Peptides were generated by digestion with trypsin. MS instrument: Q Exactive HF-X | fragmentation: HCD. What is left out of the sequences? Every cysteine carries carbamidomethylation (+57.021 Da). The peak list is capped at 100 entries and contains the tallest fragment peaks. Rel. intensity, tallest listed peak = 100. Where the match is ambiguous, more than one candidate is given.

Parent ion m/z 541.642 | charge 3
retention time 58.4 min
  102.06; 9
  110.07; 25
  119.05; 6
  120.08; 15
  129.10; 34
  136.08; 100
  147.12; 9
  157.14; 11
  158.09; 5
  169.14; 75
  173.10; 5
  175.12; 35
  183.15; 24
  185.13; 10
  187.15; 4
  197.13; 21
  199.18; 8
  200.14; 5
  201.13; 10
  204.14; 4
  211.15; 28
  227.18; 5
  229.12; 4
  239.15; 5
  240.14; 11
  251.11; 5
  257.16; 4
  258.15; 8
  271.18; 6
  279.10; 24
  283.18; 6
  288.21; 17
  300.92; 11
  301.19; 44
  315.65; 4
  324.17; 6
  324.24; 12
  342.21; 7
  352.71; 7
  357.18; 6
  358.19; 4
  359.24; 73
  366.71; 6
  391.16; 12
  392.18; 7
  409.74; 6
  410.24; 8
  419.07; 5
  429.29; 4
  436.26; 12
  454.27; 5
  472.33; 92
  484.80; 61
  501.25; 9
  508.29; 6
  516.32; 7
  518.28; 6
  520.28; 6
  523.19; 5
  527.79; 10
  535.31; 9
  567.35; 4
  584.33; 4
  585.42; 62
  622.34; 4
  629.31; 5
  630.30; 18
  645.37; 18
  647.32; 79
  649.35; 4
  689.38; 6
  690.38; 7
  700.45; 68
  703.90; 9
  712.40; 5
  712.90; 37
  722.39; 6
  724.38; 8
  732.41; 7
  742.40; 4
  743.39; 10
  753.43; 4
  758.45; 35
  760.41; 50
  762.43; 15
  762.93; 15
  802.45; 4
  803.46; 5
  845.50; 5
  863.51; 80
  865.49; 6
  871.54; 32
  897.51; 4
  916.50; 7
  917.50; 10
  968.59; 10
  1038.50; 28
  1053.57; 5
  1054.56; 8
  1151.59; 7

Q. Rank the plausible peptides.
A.
#1 KQFNEIYDLLAIR, 0.99

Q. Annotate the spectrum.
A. 102.06: imm E | 120.08: imm F | 136.08: imm Y | 157.14: internal LA-CO | 158.09: y1-NH3 | 175.12: y1 | 185.13: internal LA | 199.18: internal LL-CO | 201.13: internal DL-CO | 227.18: internal LL | 229.12: internal DL | 239.15: b2-H2O | 240.14: b2-NH3 | 251.11: internal YD-CO | 257.16: b2 | 271.18: y2-NH3 | 279.10: internal YD | 288.21: y2 | 315.65: b5-NH3²⁺ | 324.17: b5²⁺ | 357.18: internal NEI | 359.24: y3 | 391.16: internal FNE | 392.18: internal IYD | 472.33: y4 | 501.25: b4-NH3 | 518.28: b4 | 585.42: y5 | 629.31: b5-H2O | 630.30: b5-NH3 | 647.32: b5 | 700.45: y6 | 732.41: a6 | 742.40: b6-H2O | 743.39: b6-NH3 | 760.41: b6 | 845.50: y7-H2O | 863.51: y7 | 1038.50: b8 | 1151.59: b9

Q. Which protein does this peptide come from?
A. GTP diphosphokinase (CKN69_09615, A0A2R8A0M7, Carnobacterium divergens), residues 257 to 269 (not unique: other genes encoding it, 3).

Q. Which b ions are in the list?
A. b2, b4, b5, b6, b8 and b9.